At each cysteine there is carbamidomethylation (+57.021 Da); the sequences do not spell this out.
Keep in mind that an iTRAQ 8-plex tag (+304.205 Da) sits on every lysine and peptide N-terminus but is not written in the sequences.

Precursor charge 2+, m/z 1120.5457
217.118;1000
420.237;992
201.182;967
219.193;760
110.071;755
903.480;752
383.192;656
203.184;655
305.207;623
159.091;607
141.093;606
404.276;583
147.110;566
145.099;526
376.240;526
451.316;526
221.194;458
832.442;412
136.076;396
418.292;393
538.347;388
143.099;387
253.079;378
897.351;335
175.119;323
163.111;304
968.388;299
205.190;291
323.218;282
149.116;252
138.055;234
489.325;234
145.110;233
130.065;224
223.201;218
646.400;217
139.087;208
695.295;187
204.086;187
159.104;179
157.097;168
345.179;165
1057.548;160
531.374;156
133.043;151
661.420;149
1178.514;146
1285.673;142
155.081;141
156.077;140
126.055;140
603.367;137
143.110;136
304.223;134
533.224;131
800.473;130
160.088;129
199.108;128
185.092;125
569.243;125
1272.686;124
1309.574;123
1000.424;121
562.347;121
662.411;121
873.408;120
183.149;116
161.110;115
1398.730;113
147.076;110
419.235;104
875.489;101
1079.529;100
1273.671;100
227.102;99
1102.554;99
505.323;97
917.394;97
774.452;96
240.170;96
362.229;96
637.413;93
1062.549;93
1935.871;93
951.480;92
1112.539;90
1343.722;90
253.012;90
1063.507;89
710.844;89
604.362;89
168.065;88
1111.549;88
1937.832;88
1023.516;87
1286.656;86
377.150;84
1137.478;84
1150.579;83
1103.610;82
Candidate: N[+0.9840]CDSDAPLMMYVSK - high
Modifications: deamidation on N1
Elemental formula: C81[13C]14H154N22[15N]2O31S3
Calculated monoisotopic mass: 2239.0784 Da
Precursor mass error: -0.7 ppm
Bonds covered: 10 of 13
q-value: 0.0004
Neutral mass: 2239.077 Da
Residues whose order the peaks leave open: C2-D3, S4-D5, P7-L8
What each peak is: 420.237 is b1 | 451.316 is y1 | 136.076 is immonium Y | 538.347 is y2 | 897.351 is b5 | 968.388 is b6 | 695.295 is b3 | 133.043 is immonium C(cam) | 1178.514 is b8 | 800.473 is y4 | 1272.686 is y8 | 1309.574 is b9 | 637.413 is y3 | 1062.549 is y6 | 1343.722 is y9 | 1111.549 is precursor-H2O++

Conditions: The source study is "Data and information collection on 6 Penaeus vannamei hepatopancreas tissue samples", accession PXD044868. The sample was obtained from Penaeus vannamei. Recorded for this sample: material: hepatopancreas; treatment: white spot syndrome virus infection; time: 12 h post infection. Proteolysis was carried out with trypsin. Which instrument? Q Exactive HF.